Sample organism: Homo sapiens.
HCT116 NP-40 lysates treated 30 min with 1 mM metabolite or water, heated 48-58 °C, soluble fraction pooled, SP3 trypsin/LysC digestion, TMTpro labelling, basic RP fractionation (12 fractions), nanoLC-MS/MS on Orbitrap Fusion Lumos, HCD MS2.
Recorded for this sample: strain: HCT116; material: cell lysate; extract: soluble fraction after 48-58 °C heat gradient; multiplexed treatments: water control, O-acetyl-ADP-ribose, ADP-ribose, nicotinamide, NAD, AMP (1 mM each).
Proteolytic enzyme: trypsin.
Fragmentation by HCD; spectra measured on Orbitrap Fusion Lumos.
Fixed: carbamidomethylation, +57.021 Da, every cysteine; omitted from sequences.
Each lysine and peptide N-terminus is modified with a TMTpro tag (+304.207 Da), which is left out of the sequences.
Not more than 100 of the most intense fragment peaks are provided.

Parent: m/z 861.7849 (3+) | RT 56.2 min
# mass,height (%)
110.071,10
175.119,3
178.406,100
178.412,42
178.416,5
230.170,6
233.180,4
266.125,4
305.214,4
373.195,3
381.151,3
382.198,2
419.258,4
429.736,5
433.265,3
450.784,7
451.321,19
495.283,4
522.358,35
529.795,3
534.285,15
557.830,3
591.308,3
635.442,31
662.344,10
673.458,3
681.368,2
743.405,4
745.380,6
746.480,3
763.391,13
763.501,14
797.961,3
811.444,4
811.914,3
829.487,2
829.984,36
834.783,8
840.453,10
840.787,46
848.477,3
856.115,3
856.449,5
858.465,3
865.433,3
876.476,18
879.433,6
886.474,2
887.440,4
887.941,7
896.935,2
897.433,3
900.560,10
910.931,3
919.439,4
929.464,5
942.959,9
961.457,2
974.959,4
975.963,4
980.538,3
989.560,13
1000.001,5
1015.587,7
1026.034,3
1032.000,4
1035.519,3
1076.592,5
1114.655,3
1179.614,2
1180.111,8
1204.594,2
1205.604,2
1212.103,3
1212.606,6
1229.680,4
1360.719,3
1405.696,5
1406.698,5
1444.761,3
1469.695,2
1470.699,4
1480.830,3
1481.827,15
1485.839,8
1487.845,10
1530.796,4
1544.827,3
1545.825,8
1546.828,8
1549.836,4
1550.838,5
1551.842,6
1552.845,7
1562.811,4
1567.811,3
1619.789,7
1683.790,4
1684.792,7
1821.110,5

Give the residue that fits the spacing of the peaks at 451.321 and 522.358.
Peak-to-peak difference 71.037; matches alanine (A), residue mass 71.037.

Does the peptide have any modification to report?
Yes, the following: oxidation on M9.

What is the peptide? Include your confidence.
NDGATILSM[Oxidation]MDVDHQIAK
Reliability: very likely, 90%
Could also be: NDGATILSMM[Oxidation]DVDHQIAK (long shot, 10%)
The doubt is over which residue is modified.

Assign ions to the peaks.
immonium H = 110.071 | intact tag = 305.214 | internal DHQ = 381.151 | b1 = 419.258 | y5^2 = 450.784 | y1 = 451.321 | y2 = 522.358 | b2 = 534.285 | y7^2 = 557.830 | b3 = 591.308 | y3 = 635.442 | b4 = 662.344 | b5-18 = 745.380 | y4-17 = 746.480 | b5 = 763.391 | y4 = 763.501 | precursor-64^3 = 840.453 | a6 = 848.477 | precursor-17^3 = 856.115 | precursor-17^3+i = 856.449 | b6-18 = 858.465 | b6 = 876.476 | y5 = 900.560 | b14^2 = 910.931 | b15^2 = 974.959 | b7 = 989.560 | y6 = 1015.587 | b8 = 1076.592 | y7 = 1114.655 | y8 = 1229.680 | y9 = 1360.719 | b11-64 = 1405.696 | b11-64+i = 1406.698 | b11 = 1469.695 | y11-64 = 1530.796 | b13-64 = 1619.789 | b13 = 1683.790 | b13+i = 1684.792

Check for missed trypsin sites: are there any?
Zero.

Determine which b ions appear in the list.
b1, b2, b3, b4, b5, b6, b7, b8, b11, b13, b14 and b15.

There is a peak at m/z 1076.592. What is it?
The ion observed at m/z 1076.592 is b8. It represents the first 8 residues (NDGATILS), charge 1+.